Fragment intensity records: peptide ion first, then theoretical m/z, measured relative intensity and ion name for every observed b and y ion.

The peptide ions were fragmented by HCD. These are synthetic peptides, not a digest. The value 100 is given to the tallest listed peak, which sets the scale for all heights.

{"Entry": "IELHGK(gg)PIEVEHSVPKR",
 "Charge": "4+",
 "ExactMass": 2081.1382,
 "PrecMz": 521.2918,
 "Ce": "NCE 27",
 "mz": [175.12, 243.13, 362.22, 396.72, 400.27, 426.74, 430.91, 476.27, 493.28, 499.34, 501.79, 528.61, 540.79, 550.30, 566.31, 576.32, 586.37, 597.34, 614.01, 645.86, 657.03, 680.37, 723.43, 766.93, 792.44, 795.44, 852.47, 889.49, 1080.58],
 "intensity": [5, 14, 7, 21, 10, 4, 18, 7, 6, 3, 7, 2, 19, 6, 3, 23, 13, 9, 67, 64, 100, 2, 6, 2, 12, 11, 3, 2, 2],
 "ion": ["y1", "b2", "y6++", "b6++", "y3", "y7++", "y11+++", "y8++", "b4", "y4", "b8++", "b13+++", "y9++", "b5", "b9++", "y14+++", "y5", "y10++", "y15+++", "y11++", "y16+++", "b11++", "y6", "y12++", "b6", "y13++", "y7", "b7", "y9"]}

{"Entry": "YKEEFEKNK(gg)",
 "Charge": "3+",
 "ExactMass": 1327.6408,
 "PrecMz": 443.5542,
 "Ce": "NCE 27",
 "mz": [261.16, 292.17, 316.67, 349.16, 375.20, 390.21, 413.68, 421.21, 477.73, 503.29, 519.25, 534.75, 550.25, 583.30, 632.34, 697.32, 779.40, 826.36, 954.46],
 "intensity": [45, 100, 4, 23, 19, 12, 18, 39, 9, 32, 12, 34, 48, 52, 25, 20, 19, 25, 17],
 "ion": ["y1", "b2", "y4++", "b5++", "y2", "y5++", "b6++", "b3", "b7++", "y3", "y7++", "b8++", "b4", "y8++", "y4", "b5", "y5", "b6", "b7"]}

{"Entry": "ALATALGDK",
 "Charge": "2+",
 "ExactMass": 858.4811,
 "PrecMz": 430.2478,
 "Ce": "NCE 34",
 "mz": [147.11, 185.13, 256.17, 262.14, 319.16, 357.21, 432.25, 503.28, 604.33, 675.37, 788.45],
 "intensity": [15, 55, 5, 16, 52, 3, 38, 31, 42, 100, 6],
 "ion": ["y1", "b2", "b3", "y2", "y3", "b4", "y4", "y5", "y6", "y7", "y8"]}

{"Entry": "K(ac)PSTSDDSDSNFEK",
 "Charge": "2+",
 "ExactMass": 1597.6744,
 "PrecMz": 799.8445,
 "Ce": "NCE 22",
 "mz": [147.11, 268.17, 276.16, 355.20, 456.25, 624.30, 658.30, 666.27, 714.79, 773.33, 826.36, 941.38, 975.39, 1056.41, 1143.44, 1176.47, 1244.49, 1331.52, 1428.58, 1452.58],
 "intensity": [10, 82, 30, 24, 35, 49, 12, 27, 99, 28, 34, 27, 49, 27, 64, 23, 12, 100, 41, 14],
 "ion": ["y1", "b2", "y2", "b3", "b4", "y5", "b6", "y12++", "y13++", "b7", "y7", "y8", "b9", "y9", "y10", "b11", "y11", "y12", "y13", "b13"]}

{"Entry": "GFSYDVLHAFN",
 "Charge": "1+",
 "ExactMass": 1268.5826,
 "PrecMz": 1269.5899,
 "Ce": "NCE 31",
 "mz": [292.13, 488.23, 570.22, 601.31, 669.29, 700.38, 782.37, 815.40, 919.43, 990.47, 1137.54],
 "intensity": [8, 89, 21, 36, 20, 11, 15, 8, 75, 100, 36],
 "ion": ["b3", "y4", "b5", "y5", "b6", "y6", "b7", "y7", "b8", "b9", "b10"]}

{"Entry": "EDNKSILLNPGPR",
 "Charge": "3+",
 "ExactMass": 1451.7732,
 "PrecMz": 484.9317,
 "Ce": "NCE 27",
 "mz": [175.12, 213.63, 270.65, 272.17, 329.19, 400.71, 426.25, 457.25, 487.21, 540.29, 574.25, 653.37, 687.33, 766.46, 800.41, 913.50],
 "intensity": [2, 26, 5, 3, 7, 2, 100, 1, 2, 41, 2, 16, 13, 3, 21, 5],
 "ion": ["y1", "y4++", "y5++", "y2", "y3", "b7++", "y4", "b8++", "b4", "y5", "b5", "y6", "b6", "y7", "b7", "b8"]}

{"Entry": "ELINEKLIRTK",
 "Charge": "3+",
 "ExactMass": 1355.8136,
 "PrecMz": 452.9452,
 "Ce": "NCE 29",
 "mz": [147.11, 243.13, 248.16, 315.72, 379.77, 404.26, 444.29, 501.31, 517.35, 557.85, 605.86, 614.39, 630.43, 758.52, 887.57],
 "intensity": [2, 3, 2, 3, 9, 8, 13, 100, 17, 74, 5, 7, 19, 7, 3],
 "ion": ["y1", "b2", "y2", "y5++", "y6++", "y3", "y7++", "y8++", "y4", "y9++", "b10++", "y10++", "y5", "y6", "y7"]}